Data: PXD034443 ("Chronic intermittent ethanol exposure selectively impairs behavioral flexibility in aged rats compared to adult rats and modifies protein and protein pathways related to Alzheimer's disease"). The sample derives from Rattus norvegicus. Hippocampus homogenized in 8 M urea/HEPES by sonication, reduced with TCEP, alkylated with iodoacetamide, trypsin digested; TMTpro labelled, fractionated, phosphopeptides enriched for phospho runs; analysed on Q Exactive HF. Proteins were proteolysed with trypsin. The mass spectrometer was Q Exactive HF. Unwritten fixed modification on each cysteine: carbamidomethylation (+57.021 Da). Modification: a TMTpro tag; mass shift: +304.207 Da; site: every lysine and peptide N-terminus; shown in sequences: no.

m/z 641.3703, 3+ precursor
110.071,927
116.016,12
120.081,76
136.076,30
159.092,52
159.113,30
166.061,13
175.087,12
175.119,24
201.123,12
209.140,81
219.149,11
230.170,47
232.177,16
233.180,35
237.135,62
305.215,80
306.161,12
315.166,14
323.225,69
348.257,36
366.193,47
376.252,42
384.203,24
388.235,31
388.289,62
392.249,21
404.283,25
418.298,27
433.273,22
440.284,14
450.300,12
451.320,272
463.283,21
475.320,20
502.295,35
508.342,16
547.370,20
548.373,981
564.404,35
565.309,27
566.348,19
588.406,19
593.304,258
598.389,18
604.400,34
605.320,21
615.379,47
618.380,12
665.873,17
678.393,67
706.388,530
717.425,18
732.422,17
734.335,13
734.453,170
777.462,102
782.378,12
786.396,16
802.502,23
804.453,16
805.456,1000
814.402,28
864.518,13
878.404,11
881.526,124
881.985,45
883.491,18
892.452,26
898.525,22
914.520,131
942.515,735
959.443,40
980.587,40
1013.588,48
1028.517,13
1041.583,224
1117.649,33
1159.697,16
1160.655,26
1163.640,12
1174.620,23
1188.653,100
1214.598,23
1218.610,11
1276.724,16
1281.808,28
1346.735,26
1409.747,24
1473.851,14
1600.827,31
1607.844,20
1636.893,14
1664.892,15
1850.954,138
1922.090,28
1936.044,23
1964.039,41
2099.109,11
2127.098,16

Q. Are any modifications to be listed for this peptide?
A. None to report.

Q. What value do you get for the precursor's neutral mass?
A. 1921.089 Da = 3 × (m/z − 1.00728).

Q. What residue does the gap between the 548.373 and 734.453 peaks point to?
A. The separation is 186.080, consistent with tryptophan (W) at residue mass 186.079.

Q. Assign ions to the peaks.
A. 110.07 [H immonium] | 120.08 [F immonium] | 159.09 [W immonium] | 209.14 [VH-CO internal] | 237.14 [VH internal] | 305.22 [cleaved tag] | 348.26 [a1+] | 376.25 [b1+] | 384.20 [HVF internal] | 433.27 [b2+] | 451.32 [y1+] | 548.37 [y2+] | 565.31 [a3+] | 593.30 [b3+] | 678.39 [a4+] | 706.39 [b4+] | 717.43 [y3-NH3+] | 734.45 [y3+] | 777.46 [a5+] | 805.46 [b5+] | 881.53 [y4+] | 914.52 [a6+] | 942.52 [b6+] | 980.59 [y5+] | 1013.59 [a7+] | 1041.58 [b7+] | 1117.65 [y6+] | 1160.66 [a8+] | 1188.65 [b8+] | 1922.09 [parent+]

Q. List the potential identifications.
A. {"AGCLVHVFWPK": "high, 99%"}

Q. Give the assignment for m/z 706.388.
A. m/z 706.388 = b4+; the first 4 residues (AGCL), charge 1+.